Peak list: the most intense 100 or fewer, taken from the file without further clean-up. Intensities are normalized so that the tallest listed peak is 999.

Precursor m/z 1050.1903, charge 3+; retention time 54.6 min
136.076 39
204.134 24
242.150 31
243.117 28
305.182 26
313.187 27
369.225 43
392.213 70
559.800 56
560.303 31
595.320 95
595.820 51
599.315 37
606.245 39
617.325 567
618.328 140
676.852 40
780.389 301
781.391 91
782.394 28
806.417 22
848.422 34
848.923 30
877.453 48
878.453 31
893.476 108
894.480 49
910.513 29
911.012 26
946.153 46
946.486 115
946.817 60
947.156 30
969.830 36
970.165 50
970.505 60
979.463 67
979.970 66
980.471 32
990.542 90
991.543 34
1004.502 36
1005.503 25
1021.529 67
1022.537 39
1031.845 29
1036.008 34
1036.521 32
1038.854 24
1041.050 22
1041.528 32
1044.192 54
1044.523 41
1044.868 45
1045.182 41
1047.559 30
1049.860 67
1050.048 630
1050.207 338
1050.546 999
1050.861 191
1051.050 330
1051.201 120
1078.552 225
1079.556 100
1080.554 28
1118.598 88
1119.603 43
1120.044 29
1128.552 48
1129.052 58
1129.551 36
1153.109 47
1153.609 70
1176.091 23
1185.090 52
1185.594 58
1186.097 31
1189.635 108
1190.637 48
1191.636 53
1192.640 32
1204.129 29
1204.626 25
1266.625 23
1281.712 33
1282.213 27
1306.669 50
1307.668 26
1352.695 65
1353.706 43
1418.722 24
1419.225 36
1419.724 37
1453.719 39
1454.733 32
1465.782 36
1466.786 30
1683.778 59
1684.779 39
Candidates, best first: {"LYRSASQALQAYIDDFDLGQIYPGASTGK": "secure"}
Modifications: none
Calculated mass: 3147.5513 Da
Precursor mass error: -0.7 ppm
Share of listed intensity explained: 52%
Cleavages seen: 18 of 28
Annotated peaks: 204.13 [y2]; 305.18 [y3]; 392.21 [y4]; 617.33 [y7]; 780.39 [y8]; 893.48 [y9]; 1021.53 [y10]; 1078.55 [y11]; 1191.64 [y12]; 1306.67 [y13]; 1453.72 [y14]; 1683.78 [y16]; 806.42 [b7]; 877.45 [b8]; 990.54 [b9]; 1118.60 [b10]; 559.80 [b10 2+]; 1189.64 [b11]; 595.32 [b11 2+]; 1352.70 [b12]; 676.85 [b12 2+]; 1465.78 [b13]; 848.42 [b15 2+]; 979.46 [b17 2+]; 1036.01 [b18 2+]; 1128.55 [b20 2+]; 1185.09 [b21 2+]; 1266.63 [b22 2+]; 599.32 [y7-H2O]; 1004.50 [y10-NH3]; 1120.04 [b20-NH3 2+]; 1176.09 [b21-H2O 2+]; 1044.19 [precursor-H2O 3+]; 242.15 [internal LQ]; 313.19 [internal QAL]; 136.08 [imm. Y]; 560.30 [b10 2+ M+1]; 595.82 [b11 2+ M+1]; 618.33 [y7 M+1]; 781.39 [y8 M+1]; 782.39 [y8 M+2]; 848.92 [b15 2+ M+1]; 878.45 [b8 M+1]; 894.48 [y9 M+1]; 979.97 [b17 2+ M+1]; 980.47 [b17 2+ M+2]; 991.54 [b9 M+1]; 1005.50 [y10-NH3 M+1]; 1022.54 [y10 M+1]; 1044.52 [precursor-H2O 3+ M+1]; 1079.56 [y11 M+1]; 1080.55 [y11 M+2]; 1119.60 [b10 M+1]; 1129.05 [b20 2+ M+1]; 1129.55 [b20 2+ M+2]; 1185.59 [b21 2+ M+1]; 1186.10 [b21 2+ M+2]; 1190.64 [b11 M+1]; 1192.64 [y12 M+1]; 1307.67 [y13 M+1]; 1353.71 [b12 M+1]; 1454.73 [y14 M+1]; 1466.79 [b13 M+1]; 1684.78 [y16 M+1]

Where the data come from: The sample: run type: standard. Fragmentation type: HCD. The peptides are synthetic standards.